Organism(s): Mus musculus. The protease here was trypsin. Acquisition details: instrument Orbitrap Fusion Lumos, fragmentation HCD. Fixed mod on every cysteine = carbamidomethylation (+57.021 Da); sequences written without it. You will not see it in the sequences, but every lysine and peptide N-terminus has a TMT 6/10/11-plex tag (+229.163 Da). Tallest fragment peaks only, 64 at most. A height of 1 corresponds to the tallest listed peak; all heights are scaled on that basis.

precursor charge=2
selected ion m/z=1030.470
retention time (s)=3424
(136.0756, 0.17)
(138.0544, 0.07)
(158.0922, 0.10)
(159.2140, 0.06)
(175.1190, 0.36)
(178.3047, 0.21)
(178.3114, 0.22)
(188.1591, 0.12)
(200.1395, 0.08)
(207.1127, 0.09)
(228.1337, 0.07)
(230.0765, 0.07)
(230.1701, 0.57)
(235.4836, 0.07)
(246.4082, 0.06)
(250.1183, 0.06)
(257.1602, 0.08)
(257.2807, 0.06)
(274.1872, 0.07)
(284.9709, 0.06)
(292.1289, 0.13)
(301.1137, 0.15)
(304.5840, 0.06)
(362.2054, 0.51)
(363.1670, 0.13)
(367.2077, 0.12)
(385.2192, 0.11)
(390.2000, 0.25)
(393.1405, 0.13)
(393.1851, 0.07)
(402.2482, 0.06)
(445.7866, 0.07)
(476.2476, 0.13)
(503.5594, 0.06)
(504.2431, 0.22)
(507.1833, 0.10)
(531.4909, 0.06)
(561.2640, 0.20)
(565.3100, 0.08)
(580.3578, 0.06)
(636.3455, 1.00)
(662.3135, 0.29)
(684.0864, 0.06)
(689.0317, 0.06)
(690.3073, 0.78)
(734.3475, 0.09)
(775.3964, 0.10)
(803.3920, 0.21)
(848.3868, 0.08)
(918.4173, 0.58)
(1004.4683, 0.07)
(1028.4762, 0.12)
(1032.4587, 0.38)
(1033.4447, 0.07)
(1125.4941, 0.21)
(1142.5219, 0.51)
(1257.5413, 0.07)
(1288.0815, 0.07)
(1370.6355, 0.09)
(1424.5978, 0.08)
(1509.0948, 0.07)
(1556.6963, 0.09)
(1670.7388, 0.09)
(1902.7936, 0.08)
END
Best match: CNGEIDNYNDAYQVR
Match probability: 99%
Next best: none
PTMs: only the fixed ones
Formula: C83[13C]4H131N24[15N]O31S
Matched intensity: 81%
Backbone bonds with an ion: 12 of 14
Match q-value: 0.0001
Fragment ions: Imm-Y = 136.0756, y1-NH3+ = 158.0922, y1+ = 175.1190, QV-CO internal = 200.1395, QV internal = 228.1337, DN internal = 230.0765, cleaved tag = 230.1701, y2-NH3+ = 257.1602, y2+ = 274.1872, YQ internal = 292.1289, NGE internal = 301.1137, a1+ = 362.2054, AYQ internal = 363.1670, y3-NH3+ = 385.2192, b1+ = 390.2000, DNY internal = 393.1405, y3+ = 402.2482, a2+ = 476.2476, b2+ = 504.2431, DNYN internal = 507.1833, b3+ = 561.2640, y4+ = 565.3100, y5+ = 636.3455, a4+ = 662.3135, b4+ = 690.3073, y6-NH3+ = 734.3475, a5+ = 775.3964, b5+ = 803.3920, y7-NH3+ = 848.3868, b6+ = 918.4173, a7+ = 1004.4683, y8+ = 1028.4762, b7+ = 1032.4587, y9-NH3+ = 1125.4941, y9+ = 1142.5219, y10+ = 1257.5413, y11+ = 1370.6355, b10+ = 1424.5978, y13+ = 1556.6963, y14+ = 1670.7388